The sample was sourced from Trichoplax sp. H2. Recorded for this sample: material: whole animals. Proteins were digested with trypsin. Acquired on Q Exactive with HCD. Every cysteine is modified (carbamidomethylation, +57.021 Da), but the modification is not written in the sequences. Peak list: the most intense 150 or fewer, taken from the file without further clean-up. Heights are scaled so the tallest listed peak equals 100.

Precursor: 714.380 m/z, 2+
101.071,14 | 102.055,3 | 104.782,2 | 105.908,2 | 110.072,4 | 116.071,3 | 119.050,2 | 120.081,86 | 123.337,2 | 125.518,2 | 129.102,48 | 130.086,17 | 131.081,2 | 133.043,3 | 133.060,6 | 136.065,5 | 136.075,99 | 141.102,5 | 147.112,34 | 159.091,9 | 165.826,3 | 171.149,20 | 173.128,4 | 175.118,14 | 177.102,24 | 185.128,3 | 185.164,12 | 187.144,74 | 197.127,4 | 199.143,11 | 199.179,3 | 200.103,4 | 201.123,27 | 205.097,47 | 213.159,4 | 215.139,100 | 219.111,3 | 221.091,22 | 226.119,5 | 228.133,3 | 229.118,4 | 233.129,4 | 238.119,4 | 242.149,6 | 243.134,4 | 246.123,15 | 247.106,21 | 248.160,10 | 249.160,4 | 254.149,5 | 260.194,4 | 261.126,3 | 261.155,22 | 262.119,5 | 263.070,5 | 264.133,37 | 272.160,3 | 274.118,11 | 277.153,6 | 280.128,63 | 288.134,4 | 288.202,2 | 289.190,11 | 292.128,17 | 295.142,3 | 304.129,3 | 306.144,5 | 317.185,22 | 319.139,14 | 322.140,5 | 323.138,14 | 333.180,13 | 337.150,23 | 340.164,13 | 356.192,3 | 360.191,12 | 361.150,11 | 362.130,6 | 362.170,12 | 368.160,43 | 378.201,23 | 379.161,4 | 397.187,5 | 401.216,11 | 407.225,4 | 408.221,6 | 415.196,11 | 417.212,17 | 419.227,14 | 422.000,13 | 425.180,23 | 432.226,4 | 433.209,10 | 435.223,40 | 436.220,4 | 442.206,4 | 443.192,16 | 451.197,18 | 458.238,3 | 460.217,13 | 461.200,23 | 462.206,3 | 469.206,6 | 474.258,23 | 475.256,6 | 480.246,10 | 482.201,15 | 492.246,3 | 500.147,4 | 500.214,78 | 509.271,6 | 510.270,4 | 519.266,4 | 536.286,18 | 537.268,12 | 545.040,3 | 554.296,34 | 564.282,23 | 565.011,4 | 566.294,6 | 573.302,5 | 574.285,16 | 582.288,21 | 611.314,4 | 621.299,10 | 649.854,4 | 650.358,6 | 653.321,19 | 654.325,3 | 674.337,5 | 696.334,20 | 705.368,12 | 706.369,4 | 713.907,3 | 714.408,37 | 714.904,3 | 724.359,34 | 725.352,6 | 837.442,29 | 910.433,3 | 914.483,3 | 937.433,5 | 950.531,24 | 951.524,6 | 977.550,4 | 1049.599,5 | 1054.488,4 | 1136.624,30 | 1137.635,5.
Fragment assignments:
101.071  a1+
120.081  Imm-F
129.102  y1-H2O+
130.086  y1-NH3+
136.075  Imm-Y
147.112  y1+
254.149  int(LAS-H2O)
261.155  y2+
264.133  a2+
272.160  int(LAS)
274.118  b2-H2O+
288.134  int(GTF-H2O)
292.128  b2+
306.144  int(GTF)
361.150  b3-H2O+
362.130  b3-NH3+
379.161  b3+
408.221  y3+
419.227  y8++
460.217  b4-H2O+
461.200  b4-NH3+
462.206  b4-NH3+ M+1
492.246  y4-NH3+
509.271  y4+
566.294  y5+
573.302  b5-H2O+
574.285  b5-NH3+
650.358  y12++
653.321  y6+
654.325  y6+ M+1
705.368  precursor-H2O++
724.359  y7+
837.442  y8+
950.531  y9+
1049.599  y10+
1136.624  y11+
1137.635  y11+ M+1
Call: QYSVLLASGTFNK (prob. 0.99)
Modified residues: none
Intensity explained: 33%
Bonds covered: 12 of 12
Protein match: Expressed protein (TRIADDRAFT_63614, B3RN48)
Protein positions: 24-36
Precursor neutral mass: 1426.745 Da